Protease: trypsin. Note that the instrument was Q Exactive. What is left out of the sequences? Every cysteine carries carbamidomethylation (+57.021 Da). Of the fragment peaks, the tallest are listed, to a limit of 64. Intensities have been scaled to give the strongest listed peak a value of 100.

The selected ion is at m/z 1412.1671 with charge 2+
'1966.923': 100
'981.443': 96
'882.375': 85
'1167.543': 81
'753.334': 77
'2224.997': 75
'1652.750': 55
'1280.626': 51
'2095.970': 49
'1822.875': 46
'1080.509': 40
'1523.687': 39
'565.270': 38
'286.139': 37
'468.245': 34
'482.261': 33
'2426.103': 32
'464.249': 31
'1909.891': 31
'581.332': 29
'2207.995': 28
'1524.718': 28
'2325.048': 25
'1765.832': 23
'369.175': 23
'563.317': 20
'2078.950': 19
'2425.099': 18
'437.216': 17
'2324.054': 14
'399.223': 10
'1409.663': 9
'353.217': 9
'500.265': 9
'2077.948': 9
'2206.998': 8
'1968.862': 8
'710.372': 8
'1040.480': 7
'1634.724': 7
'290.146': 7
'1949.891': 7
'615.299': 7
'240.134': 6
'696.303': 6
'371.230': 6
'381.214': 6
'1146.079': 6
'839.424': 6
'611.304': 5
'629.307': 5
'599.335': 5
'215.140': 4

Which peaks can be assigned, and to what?
290.146 y2 +DR; 437.216 y3 +F; 565.270 y4 +Q; 696.303 y5 +M; 753.334 y6 +G; 882.375 y7 +E; 981.443 y8 +V; 1080.509 y9 +V; 1167.543 y10 +S; 1280.626 y11 +L; 1409.663 y12 +E; 1523.687 y13 +N; 1652.750 y14 +E; 1765.832 y15 +L; 1822.875 y16 +G; 1909.891 y17 +S; 1966.923 y18 +G; 2095.970 y19 +E; 2224.997 y20 +E; 2324.054 y21 +V; 2425.099 y22 +T; 286.139 b3 +EGV; 399.223 b4 +I; 500.265 b5 +T; 599.335 b6 +V; 1634.724 y14-H2O; 1949.891 y18-NH3; 2077.948 y19-H2O; 2078.950 y19-NH3; 2206.998 y20-H2O; 2207.995 y20-NH3; 381.214 b4-H2O; 482.261 b5-H2O; 581.332 b6-H2O; 710.372 b7-H2O; 839.424 b8-H2O; 1040.480 b11-H2O; 371.230 a4; 215.140 internal IT; 2325.048 y21 isotope; 2426.103 y22 isotope

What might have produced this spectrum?
EGVITVEEGSGLENELSVVEGMQFDR (high)

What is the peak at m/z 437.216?
Assignment for m/z 437.216: y3, i.e. the last 3 residues (FDR), charge 1+.

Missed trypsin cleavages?
Missed cleavages: none.

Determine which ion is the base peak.
At m/z 1966.923: y18, corresponding to the last 18 residues (GSGLENELSVVEGMQFDR), charge 1+.